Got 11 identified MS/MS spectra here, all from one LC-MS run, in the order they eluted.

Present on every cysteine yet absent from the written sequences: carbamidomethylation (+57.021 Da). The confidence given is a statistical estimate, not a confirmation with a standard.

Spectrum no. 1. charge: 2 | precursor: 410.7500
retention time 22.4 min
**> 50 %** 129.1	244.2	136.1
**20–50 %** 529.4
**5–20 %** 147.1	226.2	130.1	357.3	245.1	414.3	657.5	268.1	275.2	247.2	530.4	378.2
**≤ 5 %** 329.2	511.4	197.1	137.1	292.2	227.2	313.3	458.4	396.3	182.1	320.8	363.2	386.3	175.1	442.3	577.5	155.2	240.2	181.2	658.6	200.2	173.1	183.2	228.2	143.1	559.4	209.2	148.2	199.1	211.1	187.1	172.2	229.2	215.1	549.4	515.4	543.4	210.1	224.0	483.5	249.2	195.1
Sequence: YKATLPK
Posterior probability: 99%
Modifications: none | Calculated monoisotopic mass: 819.4854 Da | Error: +0.0 ppm | Share of listed intensity explained: 61% | Taxon: Fusarium oxysporum | Precursor neutral mass: 819.485 Da
Peak annotations:
129.1 y(1)-H2O
147.1 y(1)
226.2 y(2)-H2O
244.2 y(2)
275.2 b(2)-NH3
292.2 b(2)
357.3 y(3)
363.2 b(3)
458.4 y(4)
511.4 y(5)-H2O
529.4 y(5)
530.4 y(5) iso1
577.5 b(5)
657.5 y(6)
658.6 y(6) iso1

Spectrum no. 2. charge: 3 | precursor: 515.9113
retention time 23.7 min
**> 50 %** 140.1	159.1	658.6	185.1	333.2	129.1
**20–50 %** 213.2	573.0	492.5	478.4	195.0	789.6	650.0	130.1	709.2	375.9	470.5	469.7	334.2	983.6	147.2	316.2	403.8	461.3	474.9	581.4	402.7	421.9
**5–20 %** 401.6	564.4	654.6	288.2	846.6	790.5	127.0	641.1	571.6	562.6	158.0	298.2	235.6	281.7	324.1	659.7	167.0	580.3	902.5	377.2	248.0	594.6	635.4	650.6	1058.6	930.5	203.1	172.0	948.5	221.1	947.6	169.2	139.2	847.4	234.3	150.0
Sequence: ETGNNRFEQHWK
Posterior probability: 99%
Modifications: none | Calculated monoisotopic mass: 1544.7120 Da | Error: +0.0 ppm | Share of listed intensity explained: 34% | Taxon: Fusarium oxysporum | Precursor neutral mass: 1544.712 Da
Peak annotations:
129.1 y(1)-H2O
147.2 y(1)
159.1 W immonium
203.1 a(2)
213.2 b(2)-H2O
288.2 b(3)
316.2 y(2)-NH3
333.2 y(2)
474.9 b(8)++
573.0 y(8)++
580.3 y(4)-H2O
581.4 y(4)-NH3
658.6 y(10)++
709.2 y(11)++
948.5 b(8)

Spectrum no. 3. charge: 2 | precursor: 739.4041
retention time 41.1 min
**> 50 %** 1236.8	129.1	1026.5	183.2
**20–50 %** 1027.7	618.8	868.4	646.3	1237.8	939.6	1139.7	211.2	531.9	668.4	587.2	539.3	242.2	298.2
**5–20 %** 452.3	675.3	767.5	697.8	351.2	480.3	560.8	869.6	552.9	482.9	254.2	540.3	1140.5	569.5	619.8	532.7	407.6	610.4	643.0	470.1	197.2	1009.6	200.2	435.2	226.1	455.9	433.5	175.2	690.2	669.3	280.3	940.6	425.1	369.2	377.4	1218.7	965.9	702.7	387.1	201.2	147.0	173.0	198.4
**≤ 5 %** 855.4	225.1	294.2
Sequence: KLPLSATVESYNR
Posterior probability: 99%
Modifications: none | Calculated monoisotopic mass: 1476.7936 Da | Error: +0.0 ppm | Share of listed intensity explained: 49% | Taxon: Fusarium oxysporum | Precursor neutral mass: 1476.794 Da
Peak annotations:
175.2 y(1)
225.1 b(2)-NH3
242.2 b(2)
452.3 y(3) or b(4)
539.3 y(4) or b(5)
610.4 b(6)
618.8 y(11)++
668.4 y(5)
669.3 y(5) iso1
675.3 y(12)++
767.5 y(6)
868.4 y(7)
869.6 y(7) iso1
939.6 y(8) or b(9)
1026.5 y(9)
1027.7 y(9) iso1
1139.7 y(10)
1140.5 y(10) iso1
1218.7 y(11)-H2O
1236.8 y(11)
1237.8 y(11) iso1

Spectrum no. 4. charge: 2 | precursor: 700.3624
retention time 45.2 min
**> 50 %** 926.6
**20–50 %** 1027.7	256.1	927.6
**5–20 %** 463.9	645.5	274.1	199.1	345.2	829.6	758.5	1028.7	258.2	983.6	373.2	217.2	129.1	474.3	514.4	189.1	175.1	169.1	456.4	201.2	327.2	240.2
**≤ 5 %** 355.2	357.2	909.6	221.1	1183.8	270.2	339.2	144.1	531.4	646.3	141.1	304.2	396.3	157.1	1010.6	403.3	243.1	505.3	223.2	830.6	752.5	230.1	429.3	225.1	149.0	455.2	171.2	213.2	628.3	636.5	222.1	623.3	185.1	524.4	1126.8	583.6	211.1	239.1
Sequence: DTGVTPAINQVER
Posterior probability: 99%
Modifications: none | Calculated monoisotopic mass: 1398.7103 Da | Error: -0.0 ppm | Share of listed intensity explained: 76% | Taxon: Fusarium oxysporum | Precursor neutral mass: 1398.710 Da
Peak annotations:
157.1 y(1)-H2O
175.1 y(1)
189.1 a(2)
199.1 b(2)-H2O
217.2 b(2)
256.1 b(3)-H2O
274.1 b(3)
304.2 y(2)
345.2 a(4)
355.2 b(4)-H2O
373.2 b(4)
403.3 y(3)
456.4 b(5)-H2O
463.9 y(8)++
474.3 b(5)
505.3 y(9)-H2O++
531.4 y(4)
645.5 y(5)
646.3 y(5) iso1
758.5 y(6)
829.6 y(7)
830.6 y(7) iso1
909.6 y(8)-NH3
926.6 y(8)
927.6 y(8) iso1
1010.6 y(9)-NH3
1027.7 y(9)
1028.7 y(9) iso1
1183.8 y(11)

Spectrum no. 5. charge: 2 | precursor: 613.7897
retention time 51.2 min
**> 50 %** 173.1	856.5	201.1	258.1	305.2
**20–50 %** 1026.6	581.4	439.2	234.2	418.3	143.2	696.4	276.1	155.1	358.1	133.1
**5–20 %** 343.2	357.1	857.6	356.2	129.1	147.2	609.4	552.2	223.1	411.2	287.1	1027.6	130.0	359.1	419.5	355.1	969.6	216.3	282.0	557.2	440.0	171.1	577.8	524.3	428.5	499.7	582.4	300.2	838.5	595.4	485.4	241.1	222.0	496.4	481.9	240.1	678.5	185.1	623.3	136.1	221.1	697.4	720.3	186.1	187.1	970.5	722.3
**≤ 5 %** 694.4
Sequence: AEGLCDYIASK
Posterior probability: 99%
Modifications: only the fixed ones | Calculated monoisotopic mass: 1225.5649 Da | Error: -0.0 ppm | Share of listed intensity explained: 63% | Taxon: Fusarium oxysporum | Precursor neutral mass: 1225.565 Da
Peak annotations:
129.1 y(1)-H2O
136.1 Y immonium
147.2 y(1)
173.1 a(2)
201.1 b(2)
216.3 y(2)-H2O
234.2 y(2)
240.1 b(3)-H2O
241.1 b(3)-NH3
258.1 b(3)
305.2 y(3)
343.2 a(4)
418.3 y(4)
419.5 y(4) iso1
485.4 y(8)++
581.4 y(5)
582.4 y(5) iso1
678.5 y(6)-H2O
696.4 y(6)
697.4 y(6) iso1
838.5 y(7)-H2O
856.5 y(7)
857.6 y(7) iso1
969.6 y(8)
970.5 y(8) iso1
1026.6 y(9)
1027.6 y(9) iso1

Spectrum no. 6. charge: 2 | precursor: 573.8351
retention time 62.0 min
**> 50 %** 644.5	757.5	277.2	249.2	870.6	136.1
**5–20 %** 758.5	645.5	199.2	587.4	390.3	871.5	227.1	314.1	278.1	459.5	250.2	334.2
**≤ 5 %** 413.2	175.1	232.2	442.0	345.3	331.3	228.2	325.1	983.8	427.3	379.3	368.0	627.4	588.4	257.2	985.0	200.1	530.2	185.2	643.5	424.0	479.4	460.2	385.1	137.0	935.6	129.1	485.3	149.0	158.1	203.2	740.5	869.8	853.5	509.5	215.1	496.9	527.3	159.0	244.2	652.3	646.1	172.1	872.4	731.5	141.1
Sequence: YLILGGAQVGR
Posterior probability: 99%
Modifications: none | Calculated monoisotopic mass: 1145.6557 Da | Error: -0.0 ppm | Share of listed intensity explained: 72% | Taxon: Fusarium oxysporum | Precursor neutral mass: 1145.656 Da
Peak annotations:
175.1 y(1)
232.2 y(2)
249.2 a(2)
277.2 b(2)
331.3 y(3)
379.3 y(8)++
390.3 b(3)
587.4 y(6)
588.4 y(6) iso1
627.4 y(7)-NH3
644.5 y(7)
645.5 y(7) iso1
757.5 y(8)
758.5 y(8) iso1
870.6 y(9)
871.5 y(9) iso1
983.8 y(10)

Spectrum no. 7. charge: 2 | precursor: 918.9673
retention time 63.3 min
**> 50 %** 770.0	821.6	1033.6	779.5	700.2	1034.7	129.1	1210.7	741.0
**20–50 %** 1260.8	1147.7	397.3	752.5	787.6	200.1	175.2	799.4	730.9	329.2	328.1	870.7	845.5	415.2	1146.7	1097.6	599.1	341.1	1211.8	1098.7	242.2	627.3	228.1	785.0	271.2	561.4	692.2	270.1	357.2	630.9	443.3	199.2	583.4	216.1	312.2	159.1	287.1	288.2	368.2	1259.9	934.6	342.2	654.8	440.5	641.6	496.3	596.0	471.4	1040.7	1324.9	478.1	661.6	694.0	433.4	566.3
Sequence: AAGVSGALLYM[+15.9949]GNQEAIR
Posterior probability: 99%
Modifications: oxidation on M11 | Calculated monoisotopic mass: 1835.9200 Da | Error: +0.0 ppm | Share of listed intensity explained: 21% | Taxon: Fusarium oxysporum | Precursor neutral mass: 1835.920 Da
Peak annotations:
175.2 y(1)
200.1 b(3)
368.2 b(5)-H2O
443.3 b(6)
471.4 y(4)-NH3
496.3 b(7)-H2O
627.3 b(8)
770.0 y(14)++
787.6 y(7)
934.6 y(8)
1097.6 y(9)
1210.7 y(10)
1211.8 y(10) iso1

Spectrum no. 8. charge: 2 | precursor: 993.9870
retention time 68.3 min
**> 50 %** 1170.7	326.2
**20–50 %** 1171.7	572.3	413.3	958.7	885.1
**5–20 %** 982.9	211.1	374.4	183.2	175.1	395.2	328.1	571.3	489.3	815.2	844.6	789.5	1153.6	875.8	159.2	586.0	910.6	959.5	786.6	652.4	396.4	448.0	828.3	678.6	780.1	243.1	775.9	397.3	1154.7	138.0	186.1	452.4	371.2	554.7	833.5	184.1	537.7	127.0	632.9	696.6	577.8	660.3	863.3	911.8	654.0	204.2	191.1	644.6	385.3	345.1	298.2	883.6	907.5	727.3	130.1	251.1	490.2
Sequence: FAPLDSWPDNQNLDKAR
Posterior probability: 99%
Modifications: none | Calculated monoisotopic mass: 1985.9595 Da | Error: -0.0 ppm | Share of listed intensity explained: 37% | Precursor neutral mass: 1985.959 Da
Peak annotations:
159.2 W immonium
191.1 a(2)
298.2 b(3)-H2O
374.4 y(3)
489.3 y(4)
586.0 y(10)++
780.1 y(13)++
789.5 a(7)
844.6 y(7)
885.1 y(15)++
958.7 y(8)
959.5 y(8) iso1
1153.6 y(10)-NH3
1154.7 y(10)-NH3 iso1
1170.7 y(10)
1171.7 y(10) iso1

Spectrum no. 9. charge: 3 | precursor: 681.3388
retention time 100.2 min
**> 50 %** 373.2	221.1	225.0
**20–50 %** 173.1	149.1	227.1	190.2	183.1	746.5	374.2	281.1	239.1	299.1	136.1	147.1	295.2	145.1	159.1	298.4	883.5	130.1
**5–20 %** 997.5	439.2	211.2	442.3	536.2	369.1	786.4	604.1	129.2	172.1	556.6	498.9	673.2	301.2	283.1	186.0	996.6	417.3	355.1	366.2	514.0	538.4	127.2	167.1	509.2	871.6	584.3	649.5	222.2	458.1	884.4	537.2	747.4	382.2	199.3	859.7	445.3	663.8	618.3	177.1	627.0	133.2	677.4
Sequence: DGQPISFWHDIPLYPEK
Posterior probability: 98%
Modifications: none | Calculated monoisotopic mass: 2040.9945 Da | Error: +0.0 ppm | Share of listed intensity explained: 34% | Taxon: Fusarium oxysporum | Precursor neutral mass: 2040.995 Da
Peak annotations:
129.2 y(1)-H2O
130.1 y(1)-NH3
136.1 Y immonium
145.1 a(2)
147.1 y(1)
159.1 W immonium
173.1 b(2)
283.1 b(3)-H2O
301.2 b(3)
373.2 y(3)
374.2 y(3) iso1
536.2 y(4)
556.6 y(9)++
649.5 y(5) or y(10)++
746.5 y(6)
747.4 y(6) iso1
859.7 y(7)
871.6 y(14)++

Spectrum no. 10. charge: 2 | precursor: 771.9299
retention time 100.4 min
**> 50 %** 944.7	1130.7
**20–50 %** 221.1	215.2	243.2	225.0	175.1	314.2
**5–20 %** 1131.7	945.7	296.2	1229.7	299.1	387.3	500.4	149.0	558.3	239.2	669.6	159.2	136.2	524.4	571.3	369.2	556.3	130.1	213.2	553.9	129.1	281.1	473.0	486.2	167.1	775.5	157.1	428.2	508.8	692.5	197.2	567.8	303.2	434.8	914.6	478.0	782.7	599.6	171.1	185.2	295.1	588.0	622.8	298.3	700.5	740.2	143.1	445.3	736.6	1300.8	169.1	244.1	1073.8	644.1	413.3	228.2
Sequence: EIAVGEPFEAIIVR
Posterior probability: 99%
Modifications: none | Calculated monoisotopic mass: 1541.8453 Da | Error: -0.1 ppm | Share of listed intensity explained: 46% | Taxon: Fusarium oxysporum | Precursor neutral mass: 1541.845 Da
Peak annotations:
157.1 y(1)-H2O
175.1 y(1)
215.2 a(2)
243.2 b(2)
296.2 b(3)-H2O
314.2 b(3)
369.2 y(3)-H2O
387.3 y(3)
413.3 b(4)
473.0 y(8)++
500.4 y(4)
571.3 y(5) or a(6)
700.5 y(6)
944.7 y(8)
945.7 y(8) iso1
1130.7 y(10)
1131.7 y(10) iso1
1229.7 y(11)
1300.8 y(12)

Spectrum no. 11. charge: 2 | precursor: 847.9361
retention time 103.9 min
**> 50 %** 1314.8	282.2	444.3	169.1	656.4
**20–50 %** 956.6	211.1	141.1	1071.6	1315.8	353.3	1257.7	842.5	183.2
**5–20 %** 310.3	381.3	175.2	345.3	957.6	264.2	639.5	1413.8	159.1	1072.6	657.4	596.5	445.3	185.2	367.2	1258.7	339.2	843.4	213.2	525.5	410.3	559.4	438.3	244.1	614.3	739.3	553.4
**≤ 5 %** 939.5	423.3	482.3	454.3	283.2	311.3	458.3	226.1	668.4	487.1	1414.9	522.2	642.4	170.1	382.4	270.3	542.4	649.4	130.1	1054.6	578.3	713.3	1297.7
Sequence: APLVGWDNWPDVGLR
Posterior probability: 99%
Modifications: none | Calculated monoisotopic mass: 1693.8576 Da | Error: +0.0 ppm | Share of listed intensity explained: 81% | Taxon: Fusarium oxysporum | Precursor neutral mass: 1693.858 Da
Peak annotations:
141.1 a(2)
159.1 W immonium
169.1 b(2)
175.2 y(1)
264.2 b(3)-H2O
270.3 y(2)-H2O
282.2 b(3)
345.3 y(3)
353.3 a(4)
381.3 b(4)
382.4 b(4) iso1
410.3 a(5)
438.3 b(5)
444.3 y(4)
445.3 y(4) iso1
542.4 y(5)-NH3
559.4 y(5)
596.5 a(6)
639.5 y(6)-NH3
656.4 y(6)
657.4 y(6) iso1
739.3 b(7)
842.5 y(7)
843.4 y(7) iso1
939.5 y(8)-NH3
956.6 y(8)
957.6 y(8) iso1
1054.6 y(9)-NH3
1071.6 y(9)
1072.6 y(9) iso1
1257.7 y(10)
1258.7 y(10) iso1
1297.7 y(11)-NH3
1314.8 y(11)
1315.8 y(11) iso1
1413.8 y(12)
1414.9 y(12) iso1

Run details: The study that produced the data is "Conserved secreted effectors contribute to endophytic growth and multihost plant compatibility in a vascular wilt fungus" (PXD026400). The sample was obtained from Fusarium oxysporum f. sp. lycopersici 4287. Apoplastic fluid or culture filtrate concentrated on 3 kDa cutoff Amicon columns, separated by SDS-PAGE, gel pieces excised and in-gel trypsin digested; LC-MS/MS on LTQ Orbitrap Elite. Sample details: strain: 4287; extract: secreted proteins, 3 kDa cutoff concentrate, in-gel trypsin digest. Enzyme: trypsin. The data come from LTQ Orbitrap Elite. MS2 resolution: low (0.5 m/z tolerance).